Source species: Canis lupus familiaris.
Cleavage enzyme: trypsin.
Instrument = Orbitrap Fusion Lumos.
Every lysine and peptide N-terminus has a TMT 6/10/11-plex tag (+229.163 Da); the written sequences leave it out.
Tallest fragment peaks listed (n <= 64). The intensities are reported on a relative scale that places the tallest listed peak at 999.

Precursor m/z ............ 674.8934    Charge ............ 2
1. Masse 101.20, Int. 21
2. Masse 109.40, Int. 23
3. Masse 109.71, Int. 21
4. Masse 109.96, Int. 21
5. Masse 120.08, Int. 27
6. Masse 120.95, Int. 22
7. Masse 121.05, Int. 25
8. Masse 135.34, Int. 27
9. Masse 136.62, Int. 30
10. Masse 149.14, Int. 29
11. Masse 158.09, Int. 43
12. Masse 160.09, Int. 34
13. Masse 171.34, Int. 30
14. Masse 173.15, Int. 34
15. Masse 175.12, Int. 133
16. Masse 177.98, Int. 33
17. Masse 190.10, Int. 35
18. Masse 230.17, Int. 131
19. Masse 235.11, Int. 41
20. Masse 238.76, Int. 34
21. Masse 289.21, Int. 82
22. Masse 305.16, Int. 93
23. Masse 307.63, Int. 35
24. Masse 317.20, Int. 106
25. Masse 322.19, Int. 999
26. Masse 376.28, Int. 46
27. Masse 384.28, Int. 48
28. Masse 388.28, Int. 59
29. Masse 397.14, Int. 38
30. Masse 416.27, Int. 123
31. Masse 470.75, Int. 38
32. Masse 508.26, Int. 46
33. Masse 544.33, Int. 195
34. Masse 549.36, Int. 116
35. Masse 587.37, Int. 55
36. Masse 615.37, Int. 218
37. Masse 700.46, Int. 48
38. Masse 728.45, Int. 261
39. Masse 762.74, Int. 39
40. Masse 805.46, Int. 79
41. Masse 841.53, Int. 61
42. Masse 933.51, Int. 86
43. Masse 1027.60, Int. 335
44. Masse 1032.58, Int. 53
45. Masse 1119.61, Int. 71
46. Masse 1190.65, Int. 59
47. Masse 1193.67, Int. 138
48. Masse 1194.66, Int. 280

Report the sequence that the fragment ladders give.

Precursor m/z = 674.8934, charge = 2+, neutral mass = 1347.772 Da.

The y ions, taken from the C-terminus, build up from water plus a proton (19.018):
y1 175.12: +156.10 = R
y2 322.19: +147.07 = F
y 508.26: +186.07 = perhaps W, or A + D, or E + G (order unknown)
y 805.46: +297.20 = an unread stretch
y 933.51: +128.05 = Q
y 1032.58: +99.07 = V
Difference between MH+ and the last y ion: 316.20 = S with the terminal +229.16

The b ladder begins at 1.007 (a proton) and is read from the N-terminus:
b1 317.20: +316.19 = S with the terminal +229.16
b2 416.27: +99.07 = V
b3 544.33: +128.06 = Q
b4 615.37: +71.04 = A
b5 728.45: +113.08 = L/I
b6 841.53: +113.08 = L/I
b 1027.60: +186.07 = perhaps W, or A + D, or E + G (order unknown)
Delta (MH+ - H2O - last b): 303.17 = perhaps F + R (order unknown)

These steps get as far as SVQALL[186.07 Da]FR, leaving the gaps open. Each L may be isoleucine.

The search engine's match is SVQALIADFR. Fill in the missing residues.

Gap 186.07 -> AD (186.064)
The whole peptide comes to 1347.771 Da, against 1347.772 measured.

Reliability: confident, 99%
Assigned peaks:
120.08: immonium F
158.09: y1-NH3
175.12: y1
230.17: cleaved tag
289.21: a1
305.16: y2-NH3
317.20: b1
322.19: y2
388.28: a2
416.27: b2
508.26: y4
544.33: b3
587.37: a4
615.37: b4
700.46: a5
728.45: b5
805.46: y7
841.53: b6
933.51: y8
1027.60: b8
1032.58: y9